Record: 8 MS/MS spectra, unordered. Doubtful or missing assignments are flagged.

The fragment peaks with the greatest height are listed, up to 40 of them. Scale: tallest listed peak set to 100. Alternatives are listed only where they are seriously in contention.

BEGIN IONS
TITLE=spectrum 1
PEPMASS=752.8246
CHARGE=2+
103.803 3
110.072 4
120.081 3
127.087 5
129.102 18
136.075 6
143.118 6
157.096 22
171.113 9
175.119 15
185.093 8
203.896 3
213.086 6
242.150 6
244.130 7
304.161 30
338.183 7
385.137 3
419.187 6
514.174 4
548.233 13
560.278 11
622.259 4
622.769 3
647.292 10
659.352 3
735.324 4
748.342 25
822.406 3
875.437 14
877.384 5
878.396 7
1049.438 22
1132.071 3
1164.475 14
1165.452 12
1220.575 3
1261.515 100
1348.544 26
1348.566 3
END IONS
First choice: GVSPDD(+57.02)ETVEDER (prob. 75%)
Peak identities:
129.102	a2+
157.096	b2+
175.119	y1+
185.093	int(SP)
213.086	int(PD)
244.130	b3+
304.161	y2+
385.137	int(PDD(+57.02))
419.187	y3+
514.174	int(PDD(+57.02)E)
548.233	y4+
622.259	y10-H2O++
647.292	y5+
748.342	y6+
877.384	y7+
1049.438	y8+
1164.475	y9+
1261.515	y10+
1348.544	y11+

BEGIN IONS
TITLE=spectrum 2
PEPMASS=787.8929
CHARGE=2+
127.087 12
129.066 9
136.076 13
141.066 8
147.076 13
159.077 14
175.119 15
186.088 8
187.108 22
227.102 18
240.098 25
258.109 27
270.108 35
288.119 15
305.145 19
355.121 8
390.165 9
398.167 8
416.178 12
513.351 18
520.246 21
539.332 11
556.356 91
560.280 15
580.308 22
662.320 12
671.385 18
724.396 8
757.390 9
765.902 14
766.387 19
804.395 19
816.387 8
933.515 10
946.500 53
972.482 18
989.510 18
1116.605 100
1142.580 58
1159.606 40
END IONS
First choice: ASEQPEYVDPK(+43.01)LR (prob. 90%)
Source protein: Ubiquinol-cytochrome c reductase iron-sulfur subunit (petA, A0A069Q0N5) | Location: 99-111 | Species: Pseudomonas aeruginosa | Residues whose order the peaks leave open: A1-S2, P5-E6, Y7-V8, P10-L12
Peak identities:
136.076	imm Y
141.066	b2-H2O+
159.077	b2+
175.119	y1+
227.102	int(PE)
240.098	int(EQ-H2O)
258.109	int(EQ)
270.108	b3-H2O+
288.119	b3+
390.165	int(PEY)
398.167	b4-H2O+
416.178	b4+
539.332	y4-NH3+
556.356	y4+
580.308	y9++
671.385	y5+
933.515	y7+
1142.580	y9-NH3+
1159.606	y9+

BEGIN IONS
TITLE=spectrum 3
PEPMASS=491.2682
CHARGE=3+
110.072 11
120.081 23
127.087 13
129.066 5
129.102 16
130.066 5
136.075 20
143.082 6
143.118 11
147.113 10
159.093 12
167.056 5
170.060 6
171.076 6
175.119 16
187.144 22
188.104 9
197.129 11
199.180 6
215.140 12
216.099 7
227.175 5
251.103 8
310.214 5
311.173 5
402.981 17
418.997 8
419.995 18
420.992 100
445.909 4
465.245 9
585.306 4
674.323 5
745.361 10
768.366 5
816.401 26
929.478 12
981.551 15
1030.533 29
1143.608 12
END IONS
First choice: NTILTLAAEH(+57.02)GFK (prob. 50%) / NTILTLAAE(+57.02)HGFK (prob. 25%)
The site of the modification is ambiguous.
Peak identities for the first candidate:
110.072	imm H
120.081	imm F
129.102	y1-H2O+
147.113	y1+
188.104	a2+
216.099	b2+
311.173	b3-H2O+
465.245	y8++
674.323	y5+
745.361	y6+
816.401	y7+
929.478	y8+
1030.533	y9+
1143.608	y10+

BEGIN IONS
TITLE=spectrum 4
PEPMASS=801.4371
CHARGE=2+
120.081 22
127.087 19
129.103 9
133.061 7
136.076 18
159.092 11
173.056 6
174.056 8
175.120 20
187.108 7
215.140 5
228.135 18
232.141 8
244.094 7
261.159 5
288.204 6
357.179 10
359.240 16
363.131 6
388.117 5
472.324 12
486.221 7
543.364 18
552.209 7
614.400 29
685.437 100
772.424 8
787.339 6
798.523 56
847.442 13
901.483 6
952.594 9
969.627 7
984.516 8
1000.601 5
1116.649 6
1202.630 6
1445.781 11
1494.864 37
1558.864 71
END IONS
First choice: INEEM(+15.99)K(+43.01)IAAALALR (prob. 90%)
Residues whose order the peaks leave open: I1-N2
Peak identities:
175.120	y1+
228.135	b2+
244.094	int(NE)
288.204	y2+
357.179	b3+
359.240	y3+
472.324	y4+
486.221	b4+
543.364	y5+
614.400	y6+
685.437	y7+
787.339	b6-NH3+
798.523	y8+
952.594	y9-NH3+
969.627	y9+
1116.649	y10+

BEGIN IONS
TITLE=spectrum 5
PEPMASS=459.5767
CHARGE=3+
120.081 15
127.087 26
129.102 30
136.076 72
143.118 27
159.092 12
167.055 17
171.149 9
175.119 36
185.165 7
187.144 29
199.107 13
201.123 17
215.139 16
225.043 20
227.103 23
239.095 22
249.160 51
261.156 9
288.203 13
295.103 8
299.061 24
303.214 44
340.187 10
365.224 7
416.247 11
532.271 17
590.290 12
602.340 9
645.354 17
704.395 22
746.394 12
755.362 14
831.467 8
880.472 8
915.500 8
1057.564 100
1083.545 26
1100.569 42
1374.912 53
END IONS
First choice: (+43.01)-YLPEIKDGDKR (prob. 30%)
Peak identities:
136.076	imm Y
175.119	y1+
303.214	y2+
340.187	int(LPE)
590.290	y5+
831.467	y7+
1057.564	y9+

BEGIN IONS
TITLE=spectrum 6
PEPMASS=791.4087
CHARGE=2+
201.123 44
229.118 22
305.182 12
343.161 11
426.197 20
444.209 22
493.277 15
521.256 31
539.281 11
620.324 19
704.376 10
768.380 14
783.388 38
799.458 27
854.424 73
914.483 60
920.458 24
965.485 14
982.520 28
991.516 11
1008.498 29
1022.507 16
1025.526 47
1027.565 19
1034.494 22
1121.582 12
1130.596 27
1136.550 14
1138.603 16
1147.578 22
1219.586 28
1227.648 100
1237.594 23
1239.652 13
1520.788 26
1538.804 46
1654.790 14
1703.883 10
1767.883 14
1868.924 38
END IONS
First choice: DLNTLK(+43.01)AYVSETGK (prob. 90%)
Source protein: Small ribosomal subunit protein bS18 (rpsR, Q9HUN0) | Location: 25-38 | Species: Pseudomonas aeruginosa | Residues whose order the peaks leave open: D1-L2, S10-E11, T12-K14
Peak identities:
201.123	a2+
229.118	b2+
305.182	y3+
343.161	b3+
426.197	b4-H2O+
444.209	b4+
521.256	y5+
539.281	b5-H2O+
620.324	y6+
783.388	y7+
854.424	y8+
1008.498	y9-NH3+
1025.526	y9+
1121.582	y10-NH3+
1138.603	y10+
1239.652	y11+

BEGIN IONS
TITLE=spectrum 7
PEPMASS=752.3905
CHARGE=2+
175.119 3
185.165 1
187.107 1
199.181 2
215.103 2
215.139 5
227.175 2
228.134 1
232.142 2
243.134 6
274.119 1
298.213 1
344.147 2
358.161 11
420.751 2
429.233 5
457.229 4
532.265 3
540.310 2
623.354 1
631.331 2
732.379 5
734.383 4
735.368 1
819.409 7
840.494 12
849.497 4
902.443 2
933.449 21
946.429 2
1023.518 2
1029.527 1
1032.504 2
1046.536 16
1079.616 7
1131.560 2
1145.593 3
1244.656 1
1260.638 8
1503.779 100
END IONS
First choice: LEDVLNSTVNWGR as its M+1 isotope (prob. 90%)
Source protein: NADH-quinone oxidoreductase subunit B (nuoB, Q9I0K0) | Location: 43-55 | Species: Pseudomonas aeruginosa | Residues whose order the peaks leave open: L1-E2, N10-W11
Peak identities:
175.119	y1+
215.139	a2+
232.142	y2+
243.134	b2+
344.147	int(EDV)
358.161	b3+
429.233	a4+
457.229	b4+
532.265	y4+
631.331	y5+
732.379	y6+
819.409	y7+
933.449	y8+
1046.536	y9+
1145.593	y10+
1260.638	y11+

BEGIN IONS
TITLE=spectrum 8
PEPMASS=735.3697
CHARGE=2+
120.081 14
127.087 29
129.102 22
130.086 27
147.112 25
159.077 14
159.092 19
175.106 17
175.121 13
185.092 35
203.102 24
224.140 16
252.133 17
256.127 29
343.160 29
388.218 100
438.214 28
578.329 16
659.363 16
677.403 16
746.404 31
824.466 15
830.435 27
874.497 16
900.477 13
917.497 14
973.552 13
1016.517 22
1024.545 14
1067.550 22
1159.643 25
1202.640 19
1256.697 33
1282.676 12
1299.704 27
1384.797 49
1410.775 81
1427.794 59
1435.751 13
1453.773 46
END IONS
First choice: TTAENEFVM(+15.99)LK(+43.01)K (prob. 90%)
Source protein: Keratin, type II cytoskeletal 5 (KRT5, P13647) | Location: 266-277 | Species: Homo sapiens | Residues whose order the peaks leave open: A3-E4, N5-E6, M9-K11
Peak identities:
120.081	imm F
129.102	y1-H2O+
130.086	y1-NH3+
147.112	y1+
175.106	a2+
185.092	b2-H2O+
203.102	b2+
256.127	b3-H2O+
578.329	y4+
677.403	y5+
824.466	y6+
1067.550	y8+

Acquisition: Taxonomy: Pseudomonas aeruginosa BWHPSA046. Proteolytic enzyme: trypsin. Mass spectrometer used: Q Exactive Plus. Fragment peaks have been charge-reduced to 1+ wherever their charge could be determined.